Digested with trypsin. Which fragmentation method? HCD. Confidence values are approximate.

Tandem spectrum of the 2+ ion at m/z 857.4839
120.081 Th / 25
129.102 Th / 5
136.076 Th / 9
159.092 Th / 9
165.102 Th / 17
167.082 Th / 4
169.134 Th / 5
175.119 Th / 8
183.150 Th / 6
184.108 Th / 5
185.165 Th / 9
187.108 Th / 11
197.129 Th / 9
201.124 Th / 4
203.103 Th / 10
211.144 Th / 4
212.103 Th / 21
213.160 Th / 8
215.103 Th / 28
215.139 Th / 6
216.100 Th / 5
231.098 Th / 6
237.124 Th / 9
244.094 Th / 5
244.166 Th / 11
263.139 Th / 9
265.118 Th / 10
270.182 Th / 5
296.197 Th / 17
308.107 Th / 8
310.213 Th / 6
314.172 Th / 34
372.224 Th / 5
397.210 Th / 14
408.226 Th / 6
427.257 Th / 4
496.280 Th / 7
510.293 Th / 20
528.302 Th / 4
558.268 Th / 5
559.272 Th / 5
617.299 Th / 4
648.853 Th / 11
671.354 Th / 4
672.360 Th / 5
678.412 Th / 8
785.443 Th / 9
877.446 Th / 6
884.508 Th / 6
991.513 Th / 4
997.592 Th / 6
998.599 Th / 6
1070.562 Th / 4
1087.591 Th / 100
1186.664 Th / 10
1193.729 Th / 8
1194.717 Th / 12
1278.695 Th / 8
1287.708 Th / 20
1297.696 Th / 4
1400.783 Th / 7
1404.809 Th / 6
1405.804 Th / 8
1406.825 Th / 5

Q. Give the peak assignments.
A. y1+ +R = 175.119, y5+ = 617.299, y7+ +FL = 877.446, y9+ +PI = 1087.591, y10+ +V = 1186.664, y11+ +T = 1287.708, y12+ +I = 1400.783, b2+ +DV = 215.103, b3+ +V = 314.172, b4+ +I = 427.257, b5+ +T = 528.302, y9-NH3+ = 1070.562, b5-H2O+ = 510.293, a2+ = 187.108, int VP-CO = 169.134, int PI-CO = 183.150, int VI-CO = 185.165, int VP = 197.129, int TV = 201.124, int PI = 211.144, int VI = 213.160, int IT = 215.139, int VPI = 310.213, imm. F = 120.081

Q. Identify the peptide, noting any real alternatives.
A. DVVITVPIFLNQAER
Reliability: 0.99
Alternative assignments: none in contention
Likely interfering peptide: FC[Carbamidomethyl]PNPVLVIIDAEPK, charge 2, m/z 856.46; its peaks: y2+ = 244.166, b2+ = 308.107, y5+ = 559.272, y6+ = 672.360, y7+ = 785.443, y8+ = 884.508, y9+ = 997.592, y13+ = 1404.809